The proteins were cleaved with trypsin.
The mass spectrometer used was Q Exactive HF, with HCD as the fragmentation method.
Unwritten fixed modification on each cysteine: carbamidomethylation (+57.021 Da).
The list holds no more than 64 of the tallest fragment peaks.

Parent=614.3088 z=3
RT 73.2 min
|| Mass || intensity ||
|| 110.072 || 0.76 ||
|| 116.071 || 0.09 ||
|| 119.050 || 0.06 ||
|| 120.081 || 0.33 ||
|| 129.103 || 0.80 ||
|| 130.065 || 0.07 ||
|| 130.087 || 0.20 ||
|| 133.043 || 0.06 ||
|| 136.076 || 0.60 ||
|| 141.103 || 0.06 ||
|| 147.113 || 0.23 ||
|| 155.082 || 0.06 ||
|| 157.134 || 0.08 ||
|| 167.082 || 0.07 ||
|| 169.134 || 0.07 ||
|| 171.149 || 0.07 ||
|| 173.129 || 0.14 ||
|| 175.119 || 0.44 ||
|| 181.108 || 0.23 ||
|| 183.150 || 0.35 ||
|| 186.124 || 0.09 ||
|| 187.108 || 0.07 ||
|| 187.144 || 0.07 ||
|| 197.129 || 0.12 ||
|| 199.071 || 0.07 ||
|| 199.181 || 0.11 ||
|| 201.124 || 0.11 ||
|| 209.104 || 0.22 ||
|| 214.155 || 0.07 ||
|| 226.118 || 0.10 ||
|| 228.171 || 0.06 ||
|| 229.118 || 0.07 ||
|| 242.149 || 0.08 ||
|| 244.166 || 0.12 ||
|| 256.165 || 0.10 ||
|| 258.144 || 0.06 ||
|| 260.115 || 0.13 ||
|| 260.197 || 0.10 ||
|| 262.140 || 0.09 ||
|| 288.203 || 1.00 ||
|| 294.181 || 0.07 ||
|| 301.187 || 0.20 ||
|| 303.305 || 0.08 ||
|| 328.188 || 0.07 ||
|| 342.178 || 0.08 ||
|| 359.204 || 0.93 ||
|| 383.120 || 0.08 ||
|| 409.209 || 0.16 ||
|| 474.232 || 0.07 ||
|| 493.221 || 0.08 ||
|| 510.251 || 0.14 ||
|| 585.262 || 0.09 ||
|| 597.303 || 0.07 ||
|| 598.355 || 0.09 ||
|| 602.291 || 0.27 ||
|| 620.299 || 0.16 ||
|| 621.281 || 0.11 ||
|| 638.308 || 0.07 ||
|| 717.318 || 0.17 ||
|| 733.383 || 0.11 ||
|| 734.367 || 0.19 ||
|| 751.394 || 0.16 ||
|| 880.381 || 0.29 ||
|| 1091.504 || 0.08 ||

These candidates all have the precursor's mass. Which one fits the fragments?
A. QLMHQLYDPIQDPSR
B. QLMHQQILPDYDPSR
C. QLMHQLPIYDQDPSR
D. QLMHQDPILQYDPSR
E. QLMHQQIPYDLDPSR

Choose C, QLMHQLPIYDQDPSR. How many b and y ions match? 8 for A, 6 for B, 10 for C, 6 for D and 6 for E.

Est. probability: 99%
Interpreted peaks:
H immonium: 110.07
Y immonium: 136.08
y1: 175.12
a2: 214.16
b2: 242.15
y3-NH3: 342.18
y3: 359.20
y4: 474.23
b4-NH3: 493.22
b4: 510.25
y5-NH3: 585.26
y5: 602.29
b5-H2O: 620.30
b5-NH3: 621.28
b5: 638.31
y6: 717.32
b6-H2O: 733.38
b6-NH3: 734.37
b6: 751.39
y7: 880.38